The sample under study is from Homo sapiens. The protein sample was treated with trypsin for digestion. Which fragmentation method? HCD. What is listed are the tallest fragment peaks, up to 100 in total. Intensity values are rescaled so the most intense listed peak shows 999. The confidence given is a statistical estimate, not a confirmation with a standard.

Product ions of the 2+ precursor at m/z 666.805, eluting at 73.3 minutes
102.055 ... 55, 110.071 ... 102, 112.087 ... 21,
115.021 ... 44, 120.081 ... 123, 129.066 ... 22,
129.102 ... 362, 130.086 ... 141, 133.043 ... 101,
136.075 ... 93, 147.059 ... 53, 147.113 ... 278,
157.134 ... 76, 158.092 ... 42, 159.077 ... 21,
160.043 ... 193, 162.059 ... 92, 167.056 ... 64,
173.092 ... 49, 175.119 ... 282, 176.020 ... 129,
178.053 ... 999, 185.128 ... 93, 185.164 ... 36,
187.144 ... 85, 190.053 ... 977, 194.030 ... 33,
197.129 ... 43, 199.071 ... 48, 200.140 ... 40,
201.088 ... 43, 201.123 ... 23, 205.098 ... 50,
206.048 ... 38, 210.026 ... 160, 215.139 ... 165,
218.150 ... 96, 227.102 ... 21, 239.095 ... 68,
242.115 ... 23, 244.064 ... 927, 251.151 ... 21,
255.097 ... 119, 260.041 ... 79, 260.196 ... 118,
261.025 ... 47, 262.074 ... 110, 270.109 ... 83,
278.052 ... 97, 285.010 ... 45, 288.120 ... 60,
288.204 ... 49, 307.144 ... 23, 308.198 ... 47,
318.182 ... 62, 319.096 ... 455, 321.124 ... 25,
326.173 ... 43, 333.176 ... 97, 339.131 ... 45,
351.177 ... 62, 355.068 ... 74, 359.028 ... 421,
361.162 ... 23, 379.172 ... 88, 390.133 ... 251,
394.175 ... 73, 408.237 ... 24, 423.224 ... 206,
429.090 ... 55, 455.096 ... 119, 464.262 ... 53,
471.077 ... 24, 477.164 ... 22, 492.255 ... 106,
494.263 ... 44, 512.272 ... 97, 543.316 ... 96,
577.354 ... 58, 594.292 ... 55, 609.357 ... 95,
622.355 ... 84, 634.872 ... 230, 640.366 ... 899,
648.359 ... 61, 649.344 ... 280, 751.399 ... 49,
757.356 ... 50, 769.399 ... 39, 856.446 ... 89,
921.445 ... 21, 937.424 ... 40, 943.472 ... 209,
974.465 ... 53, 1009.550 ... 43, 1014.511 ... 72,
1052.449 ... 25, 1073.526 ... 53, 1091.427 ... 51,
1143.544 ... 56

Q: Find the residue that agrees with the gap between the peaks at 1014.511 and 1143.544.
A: The two peaks differ by 129.033; this matches glutamate (E), residue mass 129.043.

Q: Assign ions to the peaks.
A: 147.113 [y1 +K]; 218.150 [y2 +A]; 333.176 [y3 +D]; 543.316 [y5 +PL]; 640.366 [y6 +P]; 856.446 [y8 +SE]; 943.472 [y9 +S]; 1014.511 [y10 +A]; 1143.544 [y11 +E]; 190.053 [b1 +(+42.01)-M(+15.99)]; 319.096 [b2 +E]; 390.133 [b3 +A]; 477.164 [b4 +S]; 129.102 [y1-H2O]; 130.086 [y1-NH3]; 200.140 [y2-H2O]; 201.123 [y2-NH3]; 622.355 [y6-H2O]; 751.399 [y7-H2O]; 255.097 [b2-CH4SO]; 162.059 [a1]; 270.109 [EAS-H2O internal]; 288.120 [EAS internal]; 308.198 [PPL internal]; 326.173 [PLD internal]; 423.224 [PPLD internal]; 494.263 [PPLDA internal]; 102.055 [immonium E]

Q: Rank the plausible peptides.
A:
#1 (+42.01)-M(+15.99)EASSEPPLDAK - confident

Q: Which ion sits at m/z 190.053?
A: The peak at m/z 190.053 comes from b1, that is, the first residue (M), charge 1+.

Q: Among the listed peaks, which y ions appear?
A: y1, y2, y3, y5, y6, y8, y9, y10 and y11.

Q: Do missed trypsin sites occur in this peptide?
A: It has none.

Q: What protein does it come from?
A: COMM domain-containing protein 6 (COMMD6, Q7Z4G1), residues 1 to 12.